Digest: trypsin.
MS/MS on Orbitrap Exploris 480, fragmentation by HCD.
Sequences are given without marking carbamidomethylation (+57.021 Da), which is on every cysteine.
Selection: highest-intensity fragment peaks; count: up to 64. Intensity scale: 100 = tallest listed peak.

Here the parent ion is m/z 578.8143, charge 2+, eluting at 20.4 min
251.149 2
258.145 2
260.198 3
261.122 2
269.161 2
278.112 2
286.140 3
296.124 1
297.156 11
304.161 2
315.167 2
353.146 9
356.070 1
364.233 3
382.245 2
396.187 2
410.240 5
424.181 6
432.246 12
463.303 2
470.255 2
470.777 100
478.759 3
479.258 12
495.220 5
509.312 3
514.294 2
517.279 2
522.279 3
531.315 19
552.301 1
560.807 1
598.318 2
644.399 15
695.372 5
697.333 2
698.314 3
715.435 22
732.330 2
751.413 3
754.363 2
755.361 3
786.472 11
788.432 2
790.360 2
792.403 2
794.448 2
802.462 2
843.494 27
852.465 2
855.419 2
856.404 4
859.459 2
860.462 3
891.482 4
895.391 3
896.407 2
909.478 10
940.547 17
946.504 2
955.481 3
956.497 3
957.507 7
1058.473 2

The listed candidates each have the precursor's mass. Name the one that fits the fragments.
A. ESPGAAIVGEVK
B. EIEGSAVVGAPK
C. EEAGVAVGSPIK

Pick A, ESPGAAIVGEVK.

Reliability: 0.99
Explained peaks:
| m/z | ion |
|---|---|
| 432.246 | y4 |
| 531.315 | y5 +V |
| 644.399 | y6 +I |
| 715.435 | y7 +A |
| 786.472 | y8 +A |
| 843.494 | y9 +G |
| 940.547 | y10 +P |
| 470.777 | y10²⁺ |
| 514.294 | y11²⁺ +S |
| 296.124 | b3-H2O |
| 353.146 | b4-H2O |
| 424.181 | b5-H2O |
| 495.220 | b6-H2O |
| 286.140 | a3 |
| 297.156 | int(PGAA) |
| 410.240 | int(PGAAI) |
| 509.312 | int(PGAAIV) |